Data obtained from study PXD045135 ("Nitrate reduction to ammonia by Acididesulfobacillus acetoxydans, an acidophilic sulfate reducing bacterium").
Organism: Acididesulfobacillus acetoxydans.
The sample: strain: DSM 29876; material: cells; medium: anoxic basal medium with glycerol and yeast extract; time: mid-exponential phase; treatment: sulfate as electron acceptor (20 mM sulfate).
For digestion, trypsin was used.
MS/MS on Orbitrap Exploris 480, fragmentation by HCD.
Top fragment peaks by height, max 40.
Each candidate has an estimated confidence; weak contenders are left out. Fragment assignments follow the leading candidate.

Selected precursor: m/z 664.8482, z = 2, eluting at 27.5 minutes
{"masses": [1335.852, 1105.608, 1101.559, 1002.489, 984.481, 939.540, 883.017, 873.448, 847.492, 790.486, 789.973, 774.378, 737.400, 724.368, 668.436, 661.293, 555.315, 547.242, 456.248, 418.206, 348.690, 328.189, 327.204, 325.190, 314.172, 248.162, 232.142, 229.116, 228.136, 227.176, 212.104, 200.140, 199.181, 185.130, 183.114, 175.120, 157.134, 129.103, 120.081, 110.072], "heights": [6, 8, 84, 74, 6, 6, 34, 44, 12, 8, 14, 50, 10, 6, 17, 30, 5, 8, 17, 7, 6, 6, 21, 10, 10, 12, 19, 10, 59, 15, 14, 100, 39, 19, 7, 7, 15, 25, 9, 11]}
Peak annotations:
y1	175.120
y2	232.142
y4	418.206
y6	661.293
y7	774.378
y8	873.448
y9	1002.489
y10	1101.559
b2	228.136
b3	327.204
b4	456.248
b5	555.315
y9-H2O	984.481
a2	200.140
internal VEV	328.189
Candidate: NIVEVINEADGR
Confidence: very strong
PTMs: none; Calculated monoisotopic mass: 1327.6732 Da; Matched intensity: 62%; Bonds covered: 8 of 11; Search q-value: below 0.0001; Taxon: Acididesulfobacillus acetoxydans; Neutral mass: 1327.682 Da